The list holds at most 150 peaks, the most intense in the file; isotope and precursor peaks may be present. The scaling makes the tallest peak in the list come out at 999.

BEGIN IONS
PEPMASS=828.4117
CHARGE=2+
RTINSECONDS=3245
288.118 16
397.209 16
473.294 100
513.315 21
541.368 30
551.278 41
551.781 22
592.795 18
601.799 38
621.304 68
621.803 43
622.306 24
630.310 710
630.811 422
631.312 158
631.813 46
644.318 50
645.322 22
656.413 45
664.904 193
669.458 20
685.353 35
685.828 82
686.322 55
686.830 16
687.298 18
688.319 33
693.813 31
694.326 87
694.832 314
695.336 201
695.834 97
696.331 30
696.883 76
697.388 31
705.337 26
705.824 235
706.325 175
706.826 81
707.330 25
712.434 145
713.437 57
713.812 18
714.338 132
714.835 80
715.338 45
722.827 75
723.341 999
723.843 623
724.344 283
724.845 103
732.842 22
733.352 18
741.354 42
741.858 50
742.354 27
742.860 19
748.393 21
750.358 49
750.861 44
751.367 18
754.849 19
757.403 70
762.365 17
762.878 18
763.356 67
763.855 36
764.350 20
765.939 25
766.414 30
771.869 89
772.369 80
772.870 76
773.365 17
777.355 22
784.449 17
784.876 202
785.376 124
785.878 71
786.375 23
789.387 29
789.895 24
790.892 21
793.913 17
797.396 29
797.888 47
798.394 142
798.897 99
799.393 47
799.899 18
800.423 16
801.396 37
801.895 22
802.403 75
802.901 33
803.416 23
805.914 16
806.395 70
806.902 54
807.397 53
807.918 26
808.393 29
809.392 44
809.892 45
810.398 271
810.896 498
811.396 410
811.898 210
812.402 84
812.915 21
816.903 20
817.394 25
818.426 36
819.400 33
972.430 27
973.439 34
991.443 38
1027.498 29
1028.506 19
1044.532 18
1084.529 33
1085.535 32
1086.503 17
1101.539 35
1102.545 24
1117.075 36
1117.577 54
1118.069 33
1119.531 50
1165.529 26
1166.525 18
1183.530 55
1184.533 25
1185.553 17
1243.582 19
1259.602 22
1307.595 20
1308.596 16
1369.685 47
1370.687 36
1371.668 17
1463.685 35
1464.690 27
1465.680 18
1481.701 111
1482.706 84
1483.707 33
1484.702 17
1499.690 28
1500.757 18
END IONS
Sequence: LPGEGTGPEICEAARR
ID confidence: confident, 99%
Modified residues: none | Precursor mass error: -0.5 ppm | Explained intensity: 54% | Bond coverage: 11 of 15 | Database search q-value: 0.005 | Measured neutral mass: 1654.809 Da | Cleavage: one end was not made by the enzyme
Explained peaks:
288.118	internal EGT
397.209	b4+
473.294	y4+
551.278	y10++
551.781	y10++ 13C
592.795	y11-H2O++
601.799	y11++
621.304	y12-H2O++
621.803	y12-H2O++ 13C
622.306	y12-H2O++ 13C2
630.310	y12++
630.811	y12++ 13C
631.312	y12++ 13C2
631.813	y12++ 13C3
685.828	y13-H2O++
688.319	y6-NH3+
694.832	y13++
695.336	y13++ 13C
695.834	y13++ 13C2
696.331	y13++ 13C3
705.337	y6+
714.338	y14-H2O++
714.835	y14-H2O++ 13C
715.338	y14-H2O++ 13C2
723.341	y14++
723.843	y14++ 13C
724.344	y14++ 13C2
724.845	y14++ 13C3
732.842	b15-NH3++
741.354	b15++
741.858	b15++ 13C
742.354	b15++ 13C2
742.860	b15++ 13C3
763.356	y15-NH3++
763.855	y15-NH3++ 13C
764.350	y15-NH3++ 13C2
771.869	y15++
772.369	y15++ 13C
772.870	y15++ 13C2
773.365	y15++ 13C3
800.423	y7-H2O+
801.396	y7-NH3+
818.426	y7+
819.400	precursor-H2O++
1027.498	y9-NH3+
1028.506	y9-NH3+ 13C
1044.532	y9+
1084.529	y10-NH3+
1085.535	y10-NH3+ 13C
1101.539	y10+
1102.545	y10+ 13C
1165.529	b12-H2O+
1166.525	b12-H2O+ 13C
1183.530	b12+
1184.533	b12+ 13C
1185.553	y11-NH3+
1259.602	y12+
1307.595	b14-H2O+
1308.596	b14-H2O+ 13C
1463.685	b15-H2O+
1464.690	b15-H2O+ 13C
1481.701	b15+
1482.706	b15+ 13C
1483.707	b15+ 13C2
1484.702	b15+ 13C3

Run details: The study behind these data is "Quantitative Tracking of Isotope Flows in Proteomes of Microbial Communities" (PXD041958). The study develops a proteomic stable isotope probing method that identifies and quantifies 15N incorporation into thousands of proteins from microbial community samples. It was validated with acid mine drainage biofilm standards of known 15N enrichment and then used to follow 15N flow from established into regrowing biofilms over time. These runs are repeat injections of one dynamic SIP sample at the first time point. Sample details: organism: acid mine drainage microbial community; material: biofilm; time: time point 0; setting: laboratory bioreactor, 40 °C, aerobic. The proteins had been digested by trypsin. Acquisition details: instrument LTQ Orbitrap Velos, fragmentation CID.